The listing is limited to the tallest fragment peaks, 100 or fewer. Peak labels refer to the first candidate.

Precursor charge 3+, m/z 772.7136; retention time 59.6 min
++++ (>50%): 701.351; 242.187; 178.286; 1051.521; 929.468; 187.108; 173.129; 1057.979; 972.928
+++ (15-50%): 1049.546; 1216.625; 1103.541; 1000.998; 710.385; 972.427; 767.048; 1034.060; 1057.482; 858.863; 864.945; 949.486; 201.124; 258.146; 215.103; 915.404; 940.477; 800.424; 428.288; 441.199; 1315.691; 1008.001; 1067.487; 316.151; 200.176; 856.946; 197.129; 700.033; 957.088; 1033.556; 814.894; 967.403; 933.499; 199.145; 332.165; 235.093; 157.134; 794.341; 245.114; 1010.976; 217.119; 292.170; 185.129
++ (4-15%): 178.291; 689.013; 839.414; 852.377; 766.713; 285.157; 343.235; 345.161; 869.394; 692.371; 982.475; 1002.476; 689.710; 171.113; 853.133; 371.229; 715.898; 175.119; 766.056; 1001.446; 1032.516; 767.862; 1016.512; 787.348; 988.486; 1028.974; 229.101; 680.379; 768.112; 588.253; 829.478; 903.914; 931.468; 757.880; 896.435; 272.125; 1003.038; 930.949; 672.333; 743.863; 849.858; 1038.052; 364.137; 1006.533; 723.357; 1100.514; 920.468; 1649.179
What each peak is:
710.39: y6
940.48: y8 +TE
1103.54: y9 +Y
1216.63: y10 +I
1315.69: y11 +V
800.42: y14 2+ +GNI
864.95: y15 2+ +E
929.47: y16 2+ +E
1001.00: y17 2+ +E(+14.02)
1051.52: y18 2+ +T
701.35: y18 3+
215.10: b2 +DV
316.15: b3 +T
588.25: b5 +E(+14.02)E
1001.45: b9
1100.51: b10 +V
692.37: y6-H2O
920.47: y16-H2O 2+
441.20: b4-H2O
187.11: a2
766.71: prec-H2O 3+
285.16: GNI internal
767.05: prec-H2O 3+ iso1
Call: DVTE(+14.02)EEGNIVIYTEPTDLHK, probability 0.90
Modifications: methylation on E4; Molecular formula: C101H158N24O38; Calculated monoisotopic mass: 2315.1169 Da; Mass error: +0.9 ppm; Share of listed intensity explained: 34%; Cleavages seen: 10 of 19; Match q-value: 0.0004; Protein: Probable transcriptional regulatory protein YeeN (yeeN, Q8X8V5); Protein positions: 160-179; Taxon: Escherichia coli; Measured neutral mass: 2315.119 Da; Order not shown by the fragments: D1-V2, G7-I9, T13-E14, P15-K20

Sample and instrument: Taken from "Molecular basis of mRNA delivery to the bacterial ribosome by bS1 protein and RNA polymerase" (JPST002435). The sample under study is from Escherichia coli. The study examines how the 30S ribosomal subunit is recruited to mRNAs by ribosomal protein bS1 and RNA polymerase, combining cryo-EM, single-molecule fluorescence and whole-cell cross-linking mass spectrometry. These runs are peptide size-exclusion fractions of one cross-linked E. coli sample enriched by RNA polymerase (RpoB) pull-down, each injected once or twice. Conditions of this sample: fraction: peptide SEC fraction 8. Protein digestion was performed with trypsin. Instrument = Orbitrap Fusion Lumos; fragmentation = HCD.